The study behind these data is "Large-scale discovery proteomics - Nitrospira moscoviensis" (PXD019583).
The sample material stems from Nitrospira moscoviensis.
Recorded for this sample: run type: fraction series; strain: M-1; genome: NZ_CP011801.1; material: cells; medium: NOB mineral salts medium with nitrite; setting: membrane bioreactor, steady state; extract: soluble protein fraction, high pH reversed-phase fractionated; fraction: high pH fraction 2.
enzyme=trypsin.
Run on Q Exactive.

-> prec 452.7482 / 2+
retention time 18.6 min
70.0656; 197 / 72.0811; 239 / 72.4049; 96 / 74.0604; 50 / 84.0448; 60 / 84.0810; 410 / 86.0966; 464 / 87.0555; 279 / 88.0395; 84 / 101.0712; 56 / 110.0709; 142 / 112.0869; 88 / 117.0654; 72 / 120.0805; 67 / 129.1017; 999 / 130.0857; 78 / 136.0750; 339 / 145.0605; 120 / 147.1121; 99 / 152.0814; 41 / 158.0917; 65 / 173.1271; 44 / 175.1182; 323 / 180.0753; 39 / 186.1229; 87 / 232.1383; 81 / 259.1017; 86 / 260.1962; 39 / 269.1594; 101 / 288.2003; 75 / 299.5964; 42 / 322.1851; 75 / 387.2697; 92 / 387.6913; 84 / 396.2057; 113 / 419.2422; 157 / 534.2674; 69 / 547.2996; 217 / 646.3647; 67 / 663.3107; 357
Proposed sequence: LKEDLMR
Match probability: 99%
Alternative assignments: -
Mods: none
Molecular formula: C38H69N11O12S
Explained intensity: 37%
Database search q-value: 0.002
From protein: Novel STAND NTPase 5 domain-containing protein (NITMOv2_0746, A0A0K2G995)
Protein positions: 818-824
Species: Nitrospira moscoviensis
Marked peaks:
70.0656; 197 "unknown" / 72.0811; 239 "unknown" / 72.4049; 96 "unknown" / 74.0604; 50 "unknown" / 84.0448; 60 "immonium E-H2O" / 84.0810; 410 "immonium K-NH3" / 86.0966; 464 "immonium L/I" / 87.0555; 279 "unknown" / 88.0395; 84 "immonium D" / 101.0712; 56 "unknown" / 110.0709; 142 "unknown" / 112.0869; 88 "immonium R-NH3" / 117.0654; 72 "unknown" / 120.0805; 67 "unknown" / 129.1017; 999 "unknown" / 130.0857; 78 "unknown" / 136.0750; 339 "unknown" / 145.0605; 120 "unknown" / 147.1121; 99 "unknown" / 152.0814; 41 "unknown" / 158.0917; 65 "y1-NH3" / 173.1271; 44 "unknown" / 175.1182; 323 "y1" / 180.0753; 39 "unknown" / 186.1229; 87 "unknown" / 232.1383; 81 "unknown" / 259.1017; 86 "unknown" / 260.1962; 39 "unknown" / 269.1594; 101 "unknown" / 288.2003; 75 "unknown" / 299.5964; 42 "unknown" / 322.1851; 75 "unknown" / 387.2697; 92 "unknown" / 387.6913; 84 "y6-NH3^2" / 396.2057; 113 "y6^2" / 419.2422; 157 "y3" / 534.2674; 69 "y4" / 547.2996; 217 "unknown" / 646.3647; 67 "unknown" / 663.3107; 357 "y5"